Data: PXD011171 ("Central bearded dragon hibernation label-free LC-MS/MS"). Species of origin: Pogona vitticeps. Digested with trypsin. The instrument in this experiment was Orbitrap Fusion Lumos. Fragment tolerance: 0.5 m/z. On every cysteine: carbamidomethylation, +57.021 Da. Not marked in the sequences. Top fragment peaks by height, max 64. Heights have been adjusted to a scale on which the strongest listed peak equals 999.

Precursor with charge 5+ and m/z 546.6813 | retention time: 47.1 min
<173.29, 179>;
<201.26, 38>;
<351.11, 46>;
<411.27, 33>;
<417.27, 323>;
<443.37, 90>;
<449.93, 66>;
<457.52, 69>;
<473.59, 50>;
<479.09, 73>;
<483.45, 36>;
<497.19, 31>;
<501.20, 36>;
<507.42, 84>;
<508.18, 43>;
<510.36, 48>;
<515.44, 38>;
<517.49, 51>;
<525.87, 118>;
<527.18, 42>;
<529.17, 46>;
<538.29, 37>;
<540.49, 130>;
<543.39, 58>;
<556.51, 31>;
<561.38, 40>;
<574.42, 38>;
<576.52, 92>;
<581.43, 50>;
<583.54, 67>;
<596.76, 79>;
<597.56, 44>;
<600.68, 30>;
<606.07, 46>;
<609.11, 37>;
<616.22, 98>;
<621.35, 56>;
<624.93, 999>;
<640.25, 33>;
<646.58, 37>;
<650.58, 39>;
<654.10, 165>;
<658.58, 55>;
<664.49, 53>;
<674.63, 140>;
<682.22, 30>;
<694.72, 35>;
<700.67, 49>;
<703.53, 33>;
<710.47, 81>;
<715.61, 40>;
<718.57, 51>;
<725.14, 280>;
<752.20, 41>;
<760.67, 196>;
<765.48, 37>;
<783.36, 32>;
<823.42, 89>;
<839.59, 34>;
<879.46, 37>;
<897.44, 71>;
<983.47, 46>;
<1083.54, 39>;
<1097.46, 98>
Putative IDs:
* SIQDHEICNLATVPTHGVVTRPER - 99%
PTMs: only the fixed ones; Elemental formula: C115H189N37O38S; Theoretical neutral mass: 2728.3715 Da; Error: -0.5 ppm; Explained intensity: 49%; Cleavages seen: 11 of 23; Precursor neutral mass: 2728.370 Da; Order not fixed by the main ion series: S1-H5, H16-R24
Annotation:
<173.29, 179> [a2];
<201.26, 38> [?];
<351.11, 46> [?];
<411.27, 33> [?];
<417.27, 323> [?];
<443.37, 90> [?];
<449.93, 66> [?];
<457.52, 69> [?];
<473.59, 50> [?];
<479.09, 73> [?];
<483.45, 36> [?];
<497.19, 31> [?];
<501.20, 36> [?];
<507.42, 84> [y14+++];
<508.18, 43> [?];
<510.36, 48> [?];
<515.44, 38> [?];
<517.49, 51> [?];
<525.87, 118> [y9++];
<527.18, 42> [?];
<529.17, 46> [?];
<538.29, 37> [?];
<540.49, 130> [y4-NH3 or b9-H2O++];
<543.39, 58> [?];
<556.51, 31> [?];
<561.38, 40> [?];
<574.42, 38> [?];
<576.52, 92> [y10++];
<581.43, 50> [b5];
<583.54, 67> [?];
<596.76, 79> [?];
<597.56, 44> [?];
<600.68, 30> [?];
<606.07, 46> [?];
<609.11, 37> [?];
<616.22, 98> [?];
<621.35, 56> [?];
<624.93, 999> [y11++];
<640.25, 33> [?];
<646.58, 37> [?];
<650.58, 39> [?];
<654.10, 165> [?];
<658.58, 55> [?];
<664.49, 53> [?];
<674.63, 140> [y12++];
<682.22, 30> [?];
<694.72, 35> [?];
<700.67, 49> [?];
<703.53, 33> [?];
<710.47, 81> [b6];
<715.61, 40> [?];
<718.57, 51> [?];
<725.14, 280> [y13++];
<752.20, 41> [?];
<760.67, 196> [y14++];
<765.48, 37> [?];
<783.36, 32> [?];
<823.42, 89> [b7];
<839.59, 34> [y7-NH3];
<879.46, 37> [?];
<897.44, 71> [?];
<983.47, 46> [b8];
<1083.54, 39> [?];
<1097.46, 98> [b9]